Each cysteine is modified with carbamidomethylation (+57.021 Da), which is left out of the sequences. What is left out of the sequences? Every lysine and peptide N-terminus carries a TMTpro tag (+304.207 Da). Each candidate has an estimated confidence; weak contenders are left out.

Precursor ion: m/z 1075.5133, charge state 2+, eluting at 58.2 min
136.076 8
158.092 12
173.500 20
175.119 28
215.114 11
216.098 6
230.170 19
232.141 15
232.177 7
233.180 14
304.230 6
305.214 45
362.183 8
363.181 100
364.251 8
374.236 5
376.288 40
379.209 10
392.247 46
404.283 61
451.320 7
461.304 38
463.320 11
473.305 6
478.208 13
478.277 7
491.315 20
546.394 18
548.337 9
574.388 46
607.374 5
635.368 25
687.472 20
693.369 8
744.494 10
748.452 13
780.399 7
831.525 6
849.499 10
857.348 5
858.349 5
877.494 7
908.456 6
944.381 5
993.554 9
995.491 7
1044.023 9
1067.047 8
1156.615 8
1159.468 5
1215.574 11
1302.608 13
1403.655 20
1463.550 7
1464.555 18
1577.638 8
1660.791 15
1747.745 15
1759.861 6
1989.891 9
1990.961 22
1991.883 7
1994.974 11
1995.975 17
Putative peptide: VGLIGSCTNSSYEDMGR
Posterior probability: 99%
Mods: only the fixed ones | Molecular formula: C82[13C]7H145N23[15N]2O32S2 | Calculated mass: 2149.0104 Da | Error: +0.7 ppm | Intensity explained: 50% | Bonds covered: 13 of 16 | Source protein: Aconitate hydratase, mitochondrial (Aco2, Q9ER34) | Residues: 379-395 | Protein's organism: Rattus norvegicus | Measured neutral mass: 2149.012 Da | Stretches of unproven order: T8-N9, S11-E13
Assignments:
363.181	y3
404.283	b1
574.388	b3
305.214	intact tag
376.288	a1
461.304	b2
175.119	y1
687.472	b4
546.394	a3
232.141	y2
478.208	y4
158.092	y1-NH3
215.114	y2-NH3
744.494	b5
136.076	imm Y
1463.550	y13
216.098	TN internal
831.525	b6
944.381	y8
1159.468	y10
857.348	y7

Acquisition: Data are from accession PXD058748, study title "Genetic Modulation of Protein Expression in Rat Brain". The origin of the sample is Rattus norvegicus. Sample details: material: whole brain. Proteolysis: trypsin. Setup: Orbitrap Fusion, HCD.